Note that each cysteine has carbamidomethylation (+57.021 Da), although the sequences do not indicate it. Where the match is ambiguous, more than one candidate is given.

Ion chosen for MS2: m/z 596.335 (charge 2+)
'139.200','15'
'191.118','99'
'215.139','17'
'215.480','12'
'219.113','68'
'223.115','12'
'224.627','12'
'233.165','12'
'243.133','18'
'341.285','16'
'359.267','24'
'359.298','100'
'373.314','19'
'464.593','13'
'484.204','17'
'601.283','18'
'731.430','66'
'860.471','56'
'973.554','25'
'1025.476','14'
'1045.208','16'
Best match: AFLEATAEVIK
Posterior probability: 0.90
PTMs: none
Calculated monoisotopic mass: 1190.6547 Da
Explained intensity: 57%
Bond coverage: 4 of 10
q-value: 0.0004
Protein match: Pyruvate, phosphate dikinase (PPDK, P37213)
Location: 690-700
Organism: Entamoeba histolytica
Precursor neutral mass: 1190.655 Da
Order taken from the database: A1-F2, A5-E8, V9-K11
Fragment matches:
mz,ion
359.267,y3
731.430,y7
860.471,y8
973.554,y9
219.113,b2
191.118,a2
215.139,internal-LE-CO
243.133,internal-LE

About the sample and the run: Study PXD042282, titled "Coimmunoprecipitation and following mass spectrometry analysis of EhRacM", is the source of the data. Organism of origin: Entamoeba histolytica HM-1:IMSS. Experimental condition: strain: HM-1:IMSS; material: trophozoites; genotype: empty vector (pEhEx-HA mock); treatment: DSP crosslinking; medium: BIS medium; extract: anti-HA co-immunoprecipitation eluate. The proteins were cleaved with trypsin. The data come from Orbitrap Fusion Lumos.